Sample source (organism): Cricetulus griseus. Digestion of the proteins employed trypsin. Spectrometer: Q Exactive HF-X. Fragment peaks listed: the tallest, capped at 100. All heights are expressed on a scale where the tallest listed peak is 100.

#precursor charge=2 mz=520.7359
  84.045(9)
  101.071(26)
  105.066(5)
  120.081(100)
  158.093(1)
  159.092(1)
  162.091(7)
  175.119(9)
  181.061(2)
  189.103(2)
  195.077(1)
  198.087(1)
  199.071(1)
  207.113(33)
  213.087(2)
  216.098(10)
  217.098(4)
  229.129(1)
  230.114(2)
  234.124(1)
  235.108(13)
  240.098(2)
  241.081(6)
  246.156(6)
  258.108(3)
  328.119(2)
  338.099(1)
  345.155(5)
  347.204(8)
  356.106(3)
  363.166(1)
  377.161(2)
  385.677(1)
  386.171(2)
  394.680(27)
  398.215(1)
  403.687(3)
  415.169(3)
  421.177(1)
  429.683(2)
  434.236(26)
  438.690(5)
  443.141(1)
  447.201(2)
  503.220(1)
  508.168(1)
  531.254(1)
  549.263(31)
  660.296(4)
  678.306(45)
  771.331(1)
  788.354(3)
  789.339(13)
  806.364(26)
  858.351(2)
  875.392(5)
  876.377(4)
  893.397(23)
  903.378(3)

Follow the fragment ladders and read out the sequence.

Precursor at m/z 520.7359 and 2+, hence neutral mass 1039.457 Da.

y ions read from the C-terminal end; the starting point is water plus a proton (19.018):
y1 175.119: +156.101 = R
y2 246.156: +71.037 = A
y3 347.204: +101.048 = T
y4 434.236: +87.032 = S
y5 549.263: +115.027 = possibly D
y6 678.306: +129.043 = E
y7 806.364: +128.058 = Q
y8 893.397: +87.033 = S
Interval from the last y ion to the full peptide (MH+): 147.07 = F

b ions: N-terminus first, starting mass one proton (1.007):
b2 235.108: +234.101 = possibly A + Y, or F + S, or H + P
b3 363.166: +128.058 = Q

What the steps support is FSQE<gap 115.027>STAR; they leave the rest open.

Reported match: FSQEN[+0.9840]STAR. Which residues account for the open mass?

The gap of 115.027 is N[+0.9840], calculated 115.027.
Total: 1039.457 Da calculated, 1039.457 Da from the precursor.

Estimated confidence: 99%
Peaks accounted for:
| m/z | ion |
|---|---|
| 120.08 | F immonium |
| 678.31 | y6 |
| 207.11 | a2 |
| 549.26 | y5 |
| 394.68 | y7-H2O++ |
| 434.24 | y4 |
| 806.36 | y7 |
| 101.07 | Q immonium |
| 893.40 | y8 |
| 235.11 | b2 |
| 789.34 | y7-NH3 |
| 216.10 | int(SQ) |
| 175.12 | y1 |
| 84.05 | E-H2O immonium |
| 347.20 | y3 |
| 246.16 | y2 |
| 345.16 | b3-H2O |
| 875.39 | y8-H2O |
| 438.69 | y8-NH3++ |
| 660.30 | y6-H2O |
| 876.38 | y8-NH3 |
| 217.10 | b2-H2O |
| 788.35 | y7-H2O |
| 403.69 | y7++ |
| 258.11 | int(QE) |
| 447.20 | y8++ |
| 240.10 | int(QE-H2O) |
| 230.11 | int(QE-CO) |
| 363.17 | b3 |
| 531.25 | y5-H2O |
| 198.09 | int(SQ-H2O) |
| 229.13 | y2-NH3 |
| 158.09 | y1-NH3 |